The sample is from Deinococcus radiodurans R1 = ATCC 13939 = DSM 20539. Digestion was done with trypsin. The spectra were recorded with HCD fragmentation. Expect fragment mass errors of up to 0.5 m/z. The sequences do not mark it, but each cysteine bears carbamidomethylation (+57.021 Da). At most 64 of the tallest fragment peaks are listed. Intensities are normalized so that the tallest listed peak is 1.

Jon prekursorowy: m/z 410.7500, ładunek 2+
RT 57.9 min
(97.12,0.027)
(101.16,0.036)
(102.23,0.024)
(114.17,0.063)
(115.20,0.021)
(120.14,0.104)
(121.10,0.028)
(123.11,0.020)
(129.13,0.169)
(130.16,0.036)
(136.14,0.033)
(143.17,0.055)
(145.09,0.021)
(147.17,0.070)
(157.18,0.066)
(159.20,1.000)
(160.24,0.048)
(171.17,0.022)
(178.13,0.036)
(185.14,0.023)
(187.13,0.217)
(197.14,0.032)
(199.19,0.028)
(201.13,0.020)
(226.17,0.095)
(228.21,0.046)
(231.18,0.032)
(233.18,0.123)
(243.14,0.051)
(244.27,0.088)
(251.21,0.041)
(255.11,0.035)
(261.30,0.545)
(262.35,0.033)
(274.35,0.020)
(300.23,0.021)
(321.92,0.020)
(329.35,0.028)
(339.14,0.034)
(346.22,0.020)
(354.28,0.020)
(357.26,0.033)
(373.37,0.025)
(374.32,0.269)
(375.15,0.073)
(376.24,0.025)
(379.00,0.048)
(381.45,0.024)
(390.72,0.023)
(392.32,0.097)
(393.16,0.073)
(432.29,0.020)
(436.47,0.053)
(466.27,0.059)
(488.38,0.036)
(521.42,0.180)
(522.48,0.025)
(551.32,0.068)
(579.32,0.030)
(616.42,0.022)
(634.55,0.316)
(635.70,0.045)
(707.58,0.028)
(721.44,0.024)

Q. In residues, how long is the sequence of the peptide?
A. Peptide length = 7 residues.

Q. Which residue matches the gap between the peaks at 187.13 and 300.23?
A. Spacing 113.10 -> leucine or isoleucine (L/I), residue mass 113.08.

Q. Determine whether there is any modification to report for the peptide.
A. None.

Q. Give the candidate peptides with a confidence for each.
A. SVLFLNK, probability 99%

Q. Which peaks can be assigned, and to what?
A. [(147.17, "y(1)"), (261.30, "y(2)"), (374.32, "y(3)"), (521.42, "y(4)"), (634.55, "y(5)"), (187.13, "b(2)"), (300.23, "b(3)"), (129.13, "y(1)-H2O"), (244.27, "y(2)-NH3"), (357.26, "y(3)-NH3"), (159.20, "a(2)"), (120.14, "immonium F"), (375.15, "y(3) isotope"), (522.48, "y(4) isotope"), (635.70, "y(5) isotope")]